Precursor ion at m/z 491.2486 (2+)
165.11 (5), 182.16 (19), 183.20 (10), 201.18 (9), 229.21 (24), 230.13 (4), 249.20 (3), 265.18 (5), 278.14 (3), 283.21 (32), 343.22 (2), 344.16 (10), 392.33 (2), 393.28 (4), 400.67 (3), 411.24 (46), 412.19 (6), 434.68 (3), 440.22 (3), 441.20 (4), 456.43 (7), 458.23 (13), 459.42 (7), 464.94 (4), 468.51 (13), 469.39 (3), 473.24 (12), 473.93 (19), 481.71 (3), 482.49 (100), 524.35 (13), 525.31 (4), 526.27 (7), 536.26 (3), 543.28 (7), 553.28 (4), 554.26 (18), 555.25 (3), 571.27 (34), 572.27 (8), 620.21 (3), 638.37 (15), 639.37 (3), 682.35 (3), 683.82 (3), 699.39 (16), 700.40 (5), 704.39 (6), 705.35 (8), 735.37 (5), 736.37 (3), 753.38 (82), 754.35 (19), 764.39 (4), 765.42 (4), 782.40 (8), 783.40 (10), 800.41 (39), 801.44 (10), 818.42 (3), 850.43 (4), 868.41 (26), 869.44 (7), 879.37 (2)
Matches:
1) LDDNIKTY (confidence 99%)
Elemental formula: C43H68N10O16
Share of listed intensity explained: 81%
Bond coverage: 7 of 7
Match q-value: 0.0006
Taxon: Homo sapiens
Precursor neutral mass: 980.483 Da
Assignments:
165.11 5 none
182.16 19 y1
183.20 10 none
201.18 9 a2
229.21 24 b2
230.13 4 none
249.20 3 none
265.18 5 y2-18
278.14 3 none
283.21 32 y2
343.22 2 none
344.16 10 b3
392.33 2 none
393.28 4 y3-18
400.67 3 none
411.24 46 y3
412.19 6 y3 M+1
434.68 3 y7(2+)
440.22 3 b4-18
441.20 4 b4-17
456.43 7 none
458.23 13 b4
459.42 7 none
464.94 4 none
468.51 13 none
469.39 3 none
473.24 12 none
473.93 19 none
481.71 3 none
482.49 100 precursor-18(2+)
524.35 13 y4
525.31 4 y4 M+1
526.27 7 none
536.26 3 none
543.28 7 a5
553.28 4 b5-18
554.26 18 b5-17
555.25 3 b5-17 M+1
571.27 34 b5
572.27 8 b5 M+1
620.21 3 none
638.37 15 y5
639.37 3 y5 M+1
682.35 3 b6-17
683.82 3 none
699.39 16 b6
700.40 5 b6 M+1
704.39 6 none
705.35 8 none
735.37 5 y6-18
736.37 3 none
753.38 82 y6
754.35 19 y6 M+1
764.39 4 none
765.42 4 none
782.40 8 b7-18
783.40 10 b7-17
800.41 39 b7
801.44 10 b7 M+1
818.42 3 none
850.43 4 y7-18
868.41 26 y7
869.44 7 y7 M+1
879.37 2 none

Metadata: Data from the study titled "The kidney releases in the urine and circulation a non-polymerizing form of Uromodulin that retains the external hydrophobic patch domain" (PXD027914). Species of origin: Homo sapiens. Recorded for this sample: method: Orbitrap Fusion Lumos, chymotrypsin digest, CID. Digestion enzyme: chymotrypsin. Precursor fragmentation: CID. Low-resolution MS/MS; allow 0.5 m/z on fragment masses.